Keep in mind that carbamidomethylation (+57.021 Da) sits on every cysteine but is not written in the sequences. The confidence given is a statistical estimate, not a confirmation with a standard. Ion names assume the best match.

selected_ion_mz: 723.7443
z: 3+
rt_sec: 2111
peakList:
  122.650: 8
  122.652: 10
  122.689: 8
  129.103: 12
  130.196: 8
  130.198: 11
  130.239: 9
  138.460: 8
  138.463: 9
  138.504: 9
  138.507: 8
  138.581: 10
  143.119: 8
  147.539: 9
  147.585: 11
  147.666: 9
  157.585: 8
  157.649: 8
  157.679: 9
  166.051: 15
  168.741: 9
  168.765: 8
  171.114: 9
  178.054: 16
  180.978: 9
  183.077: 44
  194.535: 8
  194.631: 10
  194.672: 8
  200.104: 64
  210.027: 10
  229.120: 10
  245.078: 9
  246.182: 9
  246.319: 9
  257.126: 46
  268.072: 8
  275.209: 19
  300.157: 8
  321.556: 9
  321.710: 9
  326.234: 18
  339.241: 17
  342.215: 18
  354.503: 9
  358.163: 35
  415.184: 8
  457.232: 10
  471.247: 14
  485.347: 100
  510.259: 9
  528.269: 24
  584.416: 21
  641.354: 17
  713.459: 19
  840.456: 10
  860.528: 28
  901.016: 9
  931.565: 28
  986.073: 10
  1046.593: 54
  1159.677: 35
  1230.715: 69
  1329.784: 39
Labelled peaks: y2 +KK 275.209; y4 +PI 485.347; y5 +V 584.416; y6 +E 713.459; y7 +F 860.528; y8 +A 931.565; y9 +D 1046.593; y10 +L 1159.677; y11 +A 1230.715; y12 +V 1329.784; b2 +AQ 200.104; b3 +G 257.126; b8 840.456; y1-H2O 129.103; b2-NH3 183.077; internal-GI-CO 143.119; internal-GI 171.114; internal-LD 229.120; internal-DE 245.078; internal-ALD 300.157; internal-PIK 339.241; internal-LDE 358.163; internal-DEIV 457.232; internal-ILDE 471.247
Peptide matches: {"AQGILDEIVALDAFEVPIKK": "99%"}
Error: +0.8 ppm | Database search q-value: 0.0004 | Protein match: Putative hydroxylamine oxidoreductase hao (hao, Q1Q5N7) | Residues: 411-430 | Organism: Kuenenia stuttgartiensis | Measured neutral mass: 2168.211 Da | Residues the ladder does not order: A1-Q2, I4-I8, P17-I18

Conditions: Sample: Candidatus Kuenenia stuttgartensis. Experimental condition: run type: fraction series; strain: CSTR1; material: cell extract; extract: size exclusion fraction F4 (0.5 mL); fraction: F4. Proteolysis was carried out with trypsin. Instrument: Orbitrap Fusion, HCD.